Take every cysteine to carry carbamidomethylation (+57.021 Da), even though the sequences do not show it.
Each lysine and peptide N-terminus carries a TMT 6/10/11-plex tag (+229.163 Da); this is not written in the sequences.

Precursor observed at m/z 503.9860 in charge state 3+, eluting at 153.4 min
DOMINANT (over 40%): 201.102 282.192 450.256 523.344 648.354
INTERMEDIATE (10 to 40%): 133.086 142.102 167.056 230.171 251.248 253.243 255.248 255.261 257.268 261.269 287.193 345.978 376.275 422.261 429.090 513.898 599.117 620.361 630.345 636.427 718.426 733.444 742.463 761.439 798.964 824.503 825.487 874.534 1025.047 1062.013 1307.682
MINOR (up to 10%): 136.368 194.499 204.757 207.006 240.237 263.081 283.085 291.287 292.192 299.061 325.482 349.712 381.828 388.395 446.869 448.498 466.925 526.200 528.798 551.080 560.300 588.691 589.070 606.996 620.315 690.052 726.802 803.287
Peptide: GYPTLIIFK [99%]
PTMs: only the fixed ones; Elemental formula: C69[13C]8H122N12[15N]2O16; Precursor mass error: -0.7 ppm; Backbone bonds with an ion: 7 of 8; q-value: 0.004; From protein: Thioredoxin domain-containing protein 5 (A0A3Q2FDT6); Position in protein: 374-382; Taxon: Cyprinodon variegatus; Measured neutral mass: 1508.936 Da; Residues the ladder does not order: P3-T4
Ions assigned: tag ion = 230.171 | b1 = 287.193 | y1 = 376.275 | a2 = 422.261 | b2 = 450.256 | y2 = 523.344 | a4 = 620.361 | b4-H2O = 630.345 | y3 = 636.427 | b4 = 648.354 | a5 = 733.444 | b5 = 761.439

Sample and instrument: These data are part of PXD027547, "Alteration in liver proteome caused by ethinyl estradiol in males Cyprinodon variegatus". organism=Cyprinodon variegatus. Experimental condition: run type: fraction series; material: liver; sex: male; TMT mix: 5 ethinyl estradiol 100 ng/L pools and 5 solvent control (DMSO) pools; time: 7 days exposure. The protein sample was treated with trypsin for digestion. Tandem mass spectra were obtained on LTQ Orbitrap Elite.